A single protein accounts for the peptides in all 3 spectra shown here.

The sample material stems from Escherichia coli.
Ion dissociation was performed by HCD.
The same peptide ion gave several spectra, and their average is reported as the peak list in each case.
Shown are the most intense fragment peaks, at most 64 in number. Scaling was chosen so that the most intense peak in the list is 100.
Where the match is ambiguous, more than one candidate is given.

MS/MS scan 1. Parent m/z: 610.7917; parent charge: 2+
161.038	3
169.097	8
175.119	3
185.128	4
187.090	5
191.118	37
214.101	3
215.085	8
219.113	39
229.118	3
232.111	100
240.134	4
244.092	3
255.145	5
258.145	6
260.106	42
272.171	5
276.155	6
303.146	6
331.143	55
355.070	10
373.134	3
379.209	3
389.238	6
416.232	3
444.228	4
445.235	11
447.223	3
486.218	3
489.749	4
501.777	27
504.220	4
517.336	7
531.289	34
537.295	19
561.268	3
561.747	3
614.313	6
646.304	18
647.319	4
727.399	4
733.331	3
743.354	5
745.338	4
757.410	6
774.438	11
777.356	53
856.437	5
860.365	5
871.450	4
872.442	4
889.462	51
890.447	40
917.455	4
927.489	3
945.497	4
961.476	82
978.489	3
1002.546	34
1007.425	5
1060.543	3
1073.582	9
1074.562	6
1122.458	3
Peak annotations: 232.111: a2, 961.476: y9, 331.143: b3, 777.356: y7, 260.106: b2, 890.447: y8, 531.289: y5, 303.146: a3, 272.171: y2, 255.145: y2-17, 444.228: b4, 185.128: internal AI, 1060.543: y10, 416.232: a4, 175.119: y1
Candidate sequences: {"C(+57.02)VAIMDGTTPR": 0.99}

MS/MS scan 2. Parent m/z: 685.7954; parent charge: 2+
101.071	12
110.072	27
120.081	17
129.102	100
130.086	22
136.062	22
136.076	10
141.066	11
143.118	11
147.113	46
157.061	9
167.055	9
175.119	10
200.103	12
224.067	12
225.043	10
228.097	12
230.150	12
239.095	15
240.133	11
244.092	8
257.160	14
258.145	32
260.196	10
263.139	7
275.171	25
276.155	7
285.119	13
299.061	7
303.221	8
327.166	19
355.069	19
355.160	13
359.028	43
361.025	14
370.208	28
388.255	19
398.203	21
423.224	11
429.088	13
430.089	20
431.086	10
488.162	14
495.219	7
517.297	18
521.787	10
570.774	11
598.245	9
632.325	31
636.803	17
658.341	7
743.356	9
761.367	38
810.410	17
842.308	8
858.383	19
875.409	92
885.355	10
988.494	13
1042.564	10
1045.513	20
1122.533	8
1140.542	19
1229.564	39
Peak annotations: 129.102: y1-18, 875.409: y7, 147.113: y1, 761.367: y6, 258.145: y2-17, 632.325: y5, 275.171: y2, 130.086: y1-17, 398.203: b5-98, 1045.513: y9, 858.383: y7-17, 388.255: y3, 517.297: y4, 636.803: prec-98^2, 257.160: y2-18, 488.162: internal NEDE, 285.119: b4-98, 988.494: y8, 101.071: imm(Q), 228.097: b3-98, 141.066: b2-98, 885.355: b9-98, 743.356: y6-18
Candidate sequences: {"AS(+79.97)SGLNEDEIQK": 0.85, "ASS(+79.97)GLNEDEIQK": 0.15}
Localization is not certain.

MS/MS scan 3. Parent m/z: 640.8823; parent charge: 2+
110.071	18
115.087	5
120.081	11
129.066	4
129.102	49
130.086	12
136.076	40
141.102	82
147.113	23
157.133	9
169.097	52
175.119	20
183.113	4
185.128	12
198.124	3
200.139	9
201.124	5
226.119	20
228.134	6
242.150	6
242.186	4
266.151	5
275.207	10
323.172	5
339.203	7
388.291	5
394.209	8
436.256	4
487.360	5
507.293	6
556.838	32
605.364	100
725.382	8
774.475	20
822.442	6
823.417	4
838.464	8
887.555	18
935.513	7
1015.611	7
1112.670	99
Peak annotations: 605.364: y11^2, 1112.670: y10, 141.102: a2, 169.097: b2, 129.102: y1-18, 556.838: y10^2, 147.113: y1, 774.475: y7, 226.119: internal PQ, 887.555: y8, 130.086: y1-17, 275.207: y2, 394.209: b4, 1015.611: y9, 339.203: internal PQI, 507.293: b5, 242.150: internal QI, 201.124: internal IS, 487.360: y4, 323.172: internal PPQ, 266.151: b3, 388.291: y3, 242.186: internal LK, 436.256: internal PPQI, 183.113: internal IS-18, 198.124: internal PQ-28
Candidate sequences: {"APPQISAEVLKK": 0.99}

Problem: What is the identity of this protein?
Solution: Chaperone protein DnaK (dnaK, P0A6Y8).

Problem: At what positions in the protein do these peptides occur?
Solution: CVAIMDGTTPR (15-25), APPQISAEVLKK (111-122), ASSGLNEDEIQK (503-514).

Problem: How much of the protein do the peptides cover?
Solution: They cover 35 of 638 residues (5%).